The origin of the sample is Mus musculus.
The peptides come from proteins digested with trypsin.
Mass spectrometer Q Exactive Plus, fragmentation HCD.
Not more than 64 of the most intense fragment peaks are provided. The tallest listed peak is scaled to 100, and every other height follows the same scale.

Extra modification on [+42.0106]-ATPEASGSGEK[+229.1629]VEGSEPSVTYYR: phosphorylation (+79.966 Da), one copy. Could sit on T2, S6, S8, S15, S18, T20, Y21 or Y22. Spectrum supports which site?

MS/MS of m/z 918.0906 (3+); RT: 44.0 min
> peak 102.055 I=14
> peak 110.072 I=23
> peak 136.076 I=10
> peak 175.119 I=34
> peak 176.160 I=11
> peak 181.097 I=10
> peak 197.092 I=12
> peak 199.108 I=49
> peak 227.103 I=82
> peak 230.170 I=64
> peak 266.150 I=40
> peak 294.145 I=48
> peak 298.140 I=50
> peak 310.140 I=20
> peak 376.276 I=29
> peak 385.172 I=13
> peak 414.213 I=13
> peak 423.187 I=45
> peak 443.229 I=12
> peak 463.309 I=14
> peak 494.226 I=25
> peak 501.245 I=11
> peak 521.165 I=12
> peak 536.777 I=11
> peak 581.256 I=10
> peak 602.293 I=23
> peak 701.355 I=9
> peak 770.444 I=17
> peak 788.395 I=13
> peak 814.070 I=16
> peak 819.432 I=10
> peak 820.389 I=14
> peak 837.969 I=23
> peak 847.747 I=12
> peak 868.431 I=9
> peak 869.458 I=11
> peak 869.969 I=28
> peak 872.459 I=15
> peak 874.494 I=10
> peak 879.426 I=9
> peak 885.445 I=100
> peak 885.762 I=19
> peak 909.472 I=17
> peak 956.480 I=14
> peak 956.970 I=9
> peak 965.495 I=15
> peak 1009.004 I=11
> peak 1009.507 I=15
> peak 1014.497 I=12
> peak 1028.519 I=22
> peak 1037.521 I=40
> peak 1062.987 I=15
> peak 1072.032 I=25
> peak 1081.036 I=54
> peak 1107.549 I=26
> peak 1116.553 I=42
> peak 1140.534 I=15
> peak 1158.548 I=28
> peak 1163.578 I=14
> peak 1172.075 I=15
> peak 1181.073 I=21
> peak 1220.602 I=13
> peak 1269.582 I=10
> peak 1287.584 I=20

The modification sits at T2, so the peptide is [+42.0106]-AT[+79.9663]PEASGSGEK[+229.1629]VEGSEPSVTYYR. y18^2 at 1081.036, y19^2 at 1116.553 and y20^2 at 1181.073 can be explained by T2 but not by S6. Compatible with y17^2 at 1037.521, y18^2 at 1081.036 and y19^2 at 1116.553: T2. Not compatible: S8. T2 fits y17^2 at 1037.521, y18^2 at 1081.036 and y19^2 at 1116.553; the alternative, S15, fails to.

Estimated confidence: 0.99
Assignments: 175.119 y1; 501.245 y3; 602.293 y4; 701.355 y5; 788.395 y6; 885.445 y7; 443.229 y7^2; 1014.497 y8; 1158.548 y10; 1287.584 y11; 872.459 y13^2; 965.495 y15^2; 1009.004 y16^2; 1037.521 y17^2; 1081.036 y18^2; 1116.553 y19^2; 1181.073 y20^2; 521.165 b4; 1140.534 y10-H2O; 1269.582 y11-H2O; 956.480 y15-H2O^2; 956.970 y15-NH3^2; 1028.519 y17-H2O^2; 1072.032 y18-H2O^2; 1107.549 y19-H2O^2; 1172.075 y20-H2O^2; 1220.602 y21-H2O^2; 197.092 b2-H3PO4; 294.145 b3-H3PO4; 423.187 b4-H3PO4; 494.226 b5-H3PO4; 581.256 b6-H3PO4; 199.108 internal-PE-CO; 227.103 internal-PE; 298.140 internal-PEA; 385.172 internal-PEAS; 102.055 imm E; 136.076 imm Y; 230.170 whole tag; 1009.507 y16^2+i